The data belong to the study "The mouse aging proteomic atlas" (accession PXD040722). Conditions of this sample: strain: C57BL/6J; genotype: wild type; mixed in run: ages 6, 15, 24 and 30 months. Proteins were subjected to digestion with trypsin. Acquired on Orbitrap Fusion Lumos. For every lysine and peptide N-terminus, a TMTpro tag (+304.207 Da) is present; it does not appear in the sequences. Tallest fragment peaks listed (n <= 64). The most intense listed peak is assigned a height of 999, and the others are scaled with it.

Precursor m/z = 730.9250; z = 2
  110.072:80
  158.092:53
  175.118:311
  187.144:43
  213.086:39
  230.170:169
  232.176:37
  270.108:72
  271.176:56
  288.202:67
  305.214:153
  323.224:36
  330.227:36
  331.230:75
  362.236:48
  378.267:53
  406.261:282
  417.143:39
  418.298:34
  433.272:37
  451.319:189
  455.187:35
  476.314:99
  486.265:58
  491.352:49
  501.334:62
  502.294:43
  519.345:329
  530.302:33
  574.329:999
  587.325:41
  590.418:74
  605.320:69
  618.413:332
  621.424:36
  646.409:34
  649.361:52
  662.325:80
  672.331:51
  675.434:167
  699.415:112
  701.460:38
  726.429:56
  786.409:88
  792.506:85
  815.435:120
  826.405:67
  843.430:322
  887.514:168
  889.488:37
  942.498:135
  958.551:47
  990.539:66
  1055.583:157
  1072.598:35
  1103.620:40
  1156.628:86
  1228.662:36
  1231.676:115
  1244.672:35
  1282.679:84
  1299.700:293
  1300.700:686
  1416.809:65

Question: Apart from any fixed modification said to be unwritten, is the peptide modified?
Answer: No, there is none to report.

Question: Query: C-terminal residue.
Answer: Arginine (R)

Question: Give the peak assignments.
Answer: 175.118 = y(1) +R, 288.202 = y(2) +I, 574.329 = y(5) +ANT, 786.409 = y(7) +PD, 843.430 = y(8) +G, 942.498 = y(9) +V, 1055.583 = y(10) +L, 406.261 = b(1) +T, 519.345 = b(2) +L, 618.413 = b(3) +V, 675.434 = b(4) +G, 887.514 = b(6) +PD, 958.551 = b(7) +A, 1072.598 = b(8) +N, 158.092 = y(1)-NH3, 271.176 = y(2)-NH3, 486.265 = y(4)-NH3, 672.331 = y(6)-NH3, 826.405 = y(8)-NH3, 501.334 = b(2)-H2O, 378.267 = a(1), 491.352 = a(2), 590.418 = a(3), 213.086 = internal PD, 270.108 = internal GPD, 305.214 = tag ion

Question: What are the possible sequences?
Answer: TLVGPDANTIR [0.99]